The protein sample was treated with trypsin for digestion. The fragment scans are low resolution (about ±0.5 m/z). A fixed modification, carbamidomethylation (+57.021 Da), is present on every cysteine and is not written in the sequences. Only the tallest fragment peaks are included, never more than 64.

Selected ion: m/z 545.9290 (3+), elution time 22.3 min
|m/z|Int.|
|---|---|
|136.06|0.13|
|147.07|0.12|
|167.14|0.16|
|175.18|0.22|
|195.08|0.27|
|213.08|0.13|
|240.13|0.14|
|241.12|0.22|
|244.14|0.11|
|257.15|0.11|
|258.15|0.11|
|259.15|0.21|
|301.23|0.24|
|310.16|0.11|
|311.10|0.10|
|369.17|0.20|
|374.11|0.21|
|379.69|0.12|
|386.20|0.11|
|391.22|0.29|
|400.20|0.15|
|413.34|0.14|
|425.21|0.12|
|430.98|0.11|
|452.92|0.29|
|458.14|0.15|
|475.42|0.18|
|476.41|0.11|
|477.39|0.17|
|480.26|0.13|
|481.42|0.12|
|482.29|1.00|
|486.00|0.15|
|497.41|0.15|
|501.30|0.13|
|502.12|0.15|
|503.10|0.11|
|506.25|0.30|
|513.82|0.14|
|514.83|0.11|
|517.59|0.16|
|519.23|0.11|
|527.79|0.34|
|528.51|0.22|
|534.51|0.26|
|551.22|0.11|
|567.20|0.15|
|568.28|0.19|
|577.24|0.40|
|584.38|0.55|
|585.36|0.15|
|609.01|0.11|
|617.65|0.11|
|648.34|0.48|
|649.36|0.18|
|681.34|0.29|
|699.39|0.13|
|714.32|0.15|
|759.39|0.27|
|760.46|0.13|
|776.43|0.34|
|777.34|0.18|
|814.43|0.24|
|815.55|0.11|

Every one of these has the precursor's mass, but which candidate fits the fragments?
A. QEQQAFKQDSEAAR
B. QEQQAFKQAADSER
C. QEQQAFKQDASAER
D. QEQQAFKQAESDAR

Pick B, QEQQAFKQAADSER.

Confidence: secure
Interpreted peaks:
* 175.18 = y1
* 391.22 = y3
* 506.25 = y4
* 577.24 = y5
* 648.34 = y6
* 776.43 = y7
* 452.92 = y8^2
* 386.20 = b3
* 430.98 = b7^2
* 240.13 = b2-H2O
* 241.12 = b2-NH3
* 568.28 = b5-NH3
* 714.32 = b6-H2O
* 649.36 = y6+i
* 777.34 = y7+i